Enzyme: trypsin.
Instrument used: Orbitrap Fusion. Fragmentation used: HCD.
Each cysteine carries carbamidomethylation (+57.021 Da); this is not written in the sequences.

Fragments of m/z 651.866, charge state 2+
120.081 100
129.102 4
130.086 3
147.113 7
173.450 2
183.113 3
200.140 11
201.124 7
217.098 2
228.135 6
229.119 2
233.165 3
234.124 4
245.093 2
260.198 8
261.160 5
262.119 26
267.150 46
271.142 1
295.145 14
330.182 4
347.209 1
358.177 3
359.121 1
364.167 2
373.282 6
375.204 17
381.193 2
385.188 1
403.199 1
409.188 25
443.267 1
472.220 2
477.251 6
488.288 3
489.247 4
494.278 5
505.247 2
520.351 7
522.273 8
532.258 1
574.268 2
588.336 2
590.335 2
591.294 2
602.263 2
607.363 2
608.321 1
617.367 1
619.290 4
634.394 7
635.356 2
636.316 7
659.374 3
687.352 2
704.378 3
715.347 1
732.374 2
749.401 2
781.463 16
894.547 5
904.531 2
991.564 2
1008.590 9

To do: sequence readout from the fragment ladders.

A precursor at m/z 651.866 with charge 2+ means a neutral mass of 1301.717 Da.

Reading from the C-terminal end, the y series starts at water plus a proton (19.018):
y1 147.113: +128.095 = K
y2 260.198: +113.085 = L/I
y3 373.282: +113.084 = L/I
y4 520.351: +147.069 = F
y5 634.394: +114.043 = N
y6 781.463: +147.069 = F
y7 894.547: +113.084 = L/I
y8 1008.590: +114.043 = N
Taking the last y ion from MH+ leaves 294.13 = a gap consistent with F + F

b series, reading in from the N-terminus, initial value a proton (1.007):
b2 295.145: +294.138 = a gap consistent with F + F
b3 409.188: +114.043 = N
b4 522.273: +113.085 = L/I

Result: {294.138}NLFNFLLK, incomplete where a mass is shown. Each L may be isoleucine.

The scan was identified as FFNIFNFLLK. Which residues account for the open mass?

294.138 = FF (calculated 294.137)
The whole peptide comes to 1301.717 Da, against 1301.717 measured.

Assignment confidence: 0.99
Fragment annotation: [(120.081, "Imm-F"), (129.102, "y1-H2O"), (130.086, "y1-NH3"), (147.113, "y1"), (200.140, "int(NI-CO)"), (228.135, "int(NI)"), (233.165, "int(IF-CO)"), (234.124, "int(FN-CO)"), (260.198, "y2"), (261.160, "int(IF)"), (262.119, "int(FN)"), (267.150, "a2"), (295.145, "b2"), (373.282, "y3"), (375.204, "int(FNI)"), (381.193, "a3"), (409.188, "b3"), (488.288, "int(NFLL)"), (489.247, "int(NIFN)"), (494.278, "a4"), (505.247, "b4-NH3"), (520.351, "y4"), (522.273, "b4"), (617.367, "y5-NH3"), (634.394, "y5"), (781.463, "y6"), (894.547, "y7"), (991.564, "y8-NH3"), (1008.590, "y8")]